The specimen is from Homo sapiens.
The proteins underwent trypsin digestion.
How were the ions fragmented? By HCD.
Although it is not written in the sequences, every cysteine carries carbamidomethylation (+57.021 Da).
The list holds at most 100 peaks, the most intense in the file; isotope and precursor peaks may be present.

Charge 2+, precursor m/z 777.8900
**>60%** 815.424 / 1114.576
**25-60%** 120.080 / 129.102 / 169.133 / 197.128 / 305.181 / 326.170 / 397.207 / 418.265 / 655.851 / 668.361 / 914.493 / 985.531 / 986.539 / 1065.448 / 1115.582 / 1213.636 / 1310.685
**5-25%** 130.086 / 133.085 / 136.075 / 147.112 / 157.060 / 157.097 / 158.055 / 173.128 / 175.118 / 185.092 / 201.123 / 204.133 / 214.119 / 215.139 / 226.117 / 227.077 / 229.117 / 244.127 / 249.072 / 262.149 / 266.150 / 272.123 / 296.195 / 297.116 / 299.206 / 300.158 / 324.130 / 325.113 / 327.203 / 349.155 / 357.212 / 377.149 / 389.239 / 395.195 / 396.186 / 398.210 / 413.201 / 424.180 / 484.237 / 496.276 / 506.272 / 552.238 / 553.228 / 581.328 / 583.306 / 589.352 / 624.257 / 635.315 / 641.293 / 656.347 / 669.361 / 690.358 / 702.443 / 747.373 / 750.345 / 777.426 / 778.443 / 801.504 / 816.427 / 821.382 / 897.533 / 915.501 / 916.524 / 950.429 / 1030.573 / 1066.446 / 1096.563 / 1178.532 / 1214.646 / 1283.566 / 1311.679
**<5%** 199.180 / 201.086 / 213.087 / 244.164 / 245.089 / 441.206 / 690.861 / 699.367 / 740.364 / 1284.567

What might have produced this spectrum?
[+43.0058]-NSPVEAVFSYLTGK, confident

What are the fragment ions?
  1114.576 y10
  815.424 y7
  985.531 y9
  914.493 y8
  305.181 y3
  1115.582 y10 isotope
  169.133 internal PV-CO
  668.361 y6
  326.170 internal PVE
  397.207 internal PVEA
  197.128 internal PV
  655.851 y12^2
  986.539 y9 isotope
  120.080 F immonium
  1213.636 y11
  418.265 y4
  129.102 y1-H2O
  1310.685 y12
  816.427 y7 isotope
  204.133 y2
  147.112 y1
  915.501 y8 isotope
  201.123 internal VE-CO
  229.117 internal VE
  581.328 y5
  157.097 internal SP-CO
  325.113 b3-NH3
  553.228 b5-NH3
  136.075 Y immonium
  158.055 b1
  641.293 b6
  185.092 internal SP
  227.077 b2-H2O
  1311.679 y12 isotope
  413.201 internal SPVE
  130.086 y1-NH3
  656.347 y12^2 isotope
  496.276 internal PVEAV
  324.130 b3-H2O
  1096.563 y10-H2O
  552.238 b5-H2O
  424.180 b4-NH3
  690.358 y13-H2O^2
  1214.646 y11 isotope
  624.257 b6-NH3
  669.361 y6 isotope
  215.139 internal LT
  398.210 internal PVEA isotope
  699.367 y13^2
  245.089 b2
  690.861 y13-H2O^2 isotope
  740.364 b7
  441.206 b4
  201.086 internal EA

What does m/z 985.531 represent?
m/z 985.531 is due to y9, that is, the last 9 residues (AVFSYLTGK), charge 1+.

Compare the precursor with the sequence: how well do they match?
A theoretical m/z of 777.8936 puts the error at -4.6 ppm.

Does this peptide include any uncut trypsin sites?
Missed cleavages: none.